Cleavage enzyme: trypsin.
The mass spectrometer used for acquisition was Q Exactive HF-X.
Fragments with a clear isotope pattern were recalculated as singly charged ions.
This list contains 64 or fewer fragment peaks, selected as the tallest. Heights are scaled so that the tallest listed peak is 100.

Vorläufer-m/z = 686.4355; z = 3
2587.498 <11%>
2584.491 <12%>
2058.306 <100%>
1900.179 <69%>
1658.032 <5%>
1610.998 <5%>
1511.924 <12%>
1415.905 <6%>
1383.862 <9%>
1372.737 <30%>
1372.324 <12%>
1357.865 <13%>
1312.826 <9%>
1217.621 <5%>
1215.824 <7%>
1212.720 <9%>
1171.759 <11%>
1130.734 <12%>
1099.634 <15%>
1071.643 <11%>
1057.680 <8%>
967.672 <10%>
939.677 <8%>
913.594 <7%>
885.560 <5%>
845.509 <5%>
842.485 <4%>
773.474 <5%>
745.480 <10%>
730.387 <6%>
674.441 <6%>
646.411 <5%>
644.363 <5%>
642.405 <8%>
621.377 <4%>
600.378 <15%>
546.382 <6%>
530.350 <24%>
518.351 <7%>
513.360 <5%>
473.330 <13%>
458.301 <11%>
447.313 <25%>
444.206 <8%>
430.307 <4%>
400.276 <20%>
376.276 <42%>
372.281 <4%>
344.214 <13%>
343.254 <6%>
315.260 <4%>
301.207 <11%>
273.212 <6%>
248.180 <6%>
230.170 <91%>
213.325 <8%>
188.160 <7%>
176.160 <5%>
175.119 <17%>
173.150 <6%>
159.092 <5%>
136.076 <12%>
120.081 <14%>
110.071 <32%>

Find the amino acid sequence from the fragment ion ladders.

Neutral precursor mass: 2056.285 Da, from m/z 686.4355 at charge 3+.

Take water plus a proton (19.018) as the start and read the y series from the C-terminus:
y1 376.276: +357.258 = K(+229.16)
y2 447.313: +71.037 = A
y3 546.382: +99.069 = V
y4 674.441: +128.059 = Q
y5 745.480: +71.039 = A
y7 1215.824: +470.344 = possibly K(+229.16) + L/I
y9 1415.905: +200.081 = possibly A + E
y11 1658.032: +242.127 = possibly E + L/I
Between the last y ion and the whole peptide (MH+): 399.26 = possibly A + V, or G + L/I, after taking off the terminal +229.16

Beginning at a proton (1.007), read the b ions from the N-terminus:
b1 301.207: +300.200 = A with the terminal +229.16
b2 400.276: +99.069 = V
b3 513.360: +113.084 = L/I
b4 642.405: +129.045 = E
b6 842.485: +200.080 = possibly A + E
b8 1312.826: +470.341 = possibly K(+229.16) + L/I
b9 1383.862: +71.036 = A
b10 1511.924: +128.062 = Q
b11 1610.998: +99.074 = V
Difference between MH+ less water and the last b ion: 428.28 = possibly A + K(+229.16)

Combined: (tmt)-AVLE[200.080 Da][470.341 Da]AQVAK(tmt). These steps give only the mass of each gap. Read L as L or I.

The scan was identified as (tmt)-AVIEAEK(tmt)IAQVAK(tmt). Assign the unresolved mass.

AE accounts for the 200.080 gap (calc. 200.080).
K(tmt)I accounts for the 470.341 gap (calc. 470.342).
Its calculated mass is 2056.286 Da, and the precursor gives 2056.285.

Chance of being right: 0.99
Fragment annotation: 230.170 cleaved tag, 273.212 a1, 301.207 b1, 372.281 a2, 376.276 y1, 400.276 b2, 447.313 y2, 513.360 b3, 546.382 y3, 600.378 b7++, 642.405 b4, 674.441 y4, 745.480 y5, 842.485 b6, 1215.824 y7, 1312.826 b8, 1383.862 b9, 1415.905 y9, 1511.924 b10, 1610.998 b11, 1658.032 y11